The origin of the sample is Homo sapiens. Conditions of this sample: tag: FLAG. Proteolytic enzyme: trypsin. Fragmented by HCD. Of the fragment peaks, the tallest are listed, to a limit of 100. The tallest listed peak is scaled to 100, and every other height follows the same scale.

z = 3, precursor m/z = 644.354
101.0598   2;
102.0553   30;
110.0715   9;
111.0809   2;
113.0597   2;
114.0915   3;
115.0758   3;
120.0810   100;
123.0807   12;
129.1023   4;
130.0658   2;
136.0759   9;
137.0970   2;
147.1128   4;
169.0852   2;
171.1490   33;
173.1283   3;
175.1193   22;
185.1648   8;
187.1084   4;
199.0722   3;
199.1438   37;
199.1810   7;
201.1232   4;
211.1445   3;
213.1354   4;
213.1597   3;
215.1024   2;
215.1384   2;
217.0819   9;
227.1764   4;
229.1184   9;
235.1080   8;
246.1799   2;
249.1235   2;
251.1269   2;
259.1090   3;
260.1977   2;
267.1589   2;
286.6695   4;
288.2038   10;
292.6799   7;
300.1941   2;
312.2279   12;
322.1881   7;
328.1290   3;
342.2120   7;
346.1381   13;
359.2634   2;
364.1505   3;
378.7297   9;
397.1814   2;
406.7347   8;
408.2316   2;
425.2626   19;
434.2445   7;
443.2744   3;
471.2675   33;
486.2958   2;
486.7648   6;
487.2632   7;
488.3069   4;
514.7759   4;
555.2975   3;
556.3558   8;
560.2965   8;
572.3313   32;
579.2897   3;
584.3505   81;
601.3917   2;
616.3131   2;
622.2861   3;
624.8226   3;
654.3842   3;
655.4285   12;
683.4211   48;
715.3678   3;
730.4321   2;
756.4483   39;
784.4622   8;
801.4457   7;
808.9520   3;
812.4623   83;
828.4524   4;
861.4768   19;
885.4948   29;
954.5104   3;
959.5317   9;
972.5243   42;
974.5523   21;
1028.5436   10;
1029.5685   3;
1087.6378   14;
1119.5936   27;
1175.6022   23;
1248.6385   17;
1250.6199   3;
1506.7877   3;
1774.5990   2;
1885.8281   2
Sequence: RGTGVLVEFSELAFHLR [confident]
Theoretical neutral mass: 1930.0425 Da | Backbone bonds with an ion: 13 of 16 | From protein: ATP-dependent DNA helicase Q4 (RECQL4, O94761) | Protein positions: 1022-1038 | Organism: Homo sapiens | Neutral mass: 1930.040 Da
Matched peaks:
- 175.1193: y1
- 288.2038: y2
- 425.2626: y3
- 213.1354: y3^2+
- 572.3313: y4
- 286.6695: y4^2+
- 322.1881: y5^2+
- 756.4483: y6
- 378.7297: y6^2+
- 885.4948: y7
- 972.5243: y8
- 486.7648: y8^2+
- 1119.5936: y9
- 560.2965: y9^2+
- 1248.6385: y10
- 624.8226: y10^2+
- 808.9520: y14^2+
- 471.2675: b5
- 584.3505: b6
- 292.6799: b6^2+
- 683.4211: b7
- 342.2120: b7^2+
- 812.4623: b8
- 406.7347: b8^2+
- 959.5317: b9
- 1175.6022: b11
- 1506.7877: b14
- 408.2316: y3-NH3
- 434.2445: y7-H2O^2+
- 954.5104: y8-H2O
- 616.3131: y10-NH3^2+
- 1028.5436: b10-H2O
- 514.7759: b10-H2O^2+
- 443.2744: a5
- 556.3558: a6
- 655.4285: a7
- 185.1648: internal VL-CO
- 199.0722: internal SE-H2O
- 201.1232: internal VE-CO
- 213.1597: internal VL
- 217.0819: internal SE
- 229.1184: internal VE
- 235.1080: internal FS
- 312.2279: internal VLV
- 346.1381: internal EFS-H2O
- 364.1505: internal EFS
- 102.0553: imm(E)
- 110.0715: imm(H)
- 120.0810: imm(F)
- 487.2632: y8^2+ M+1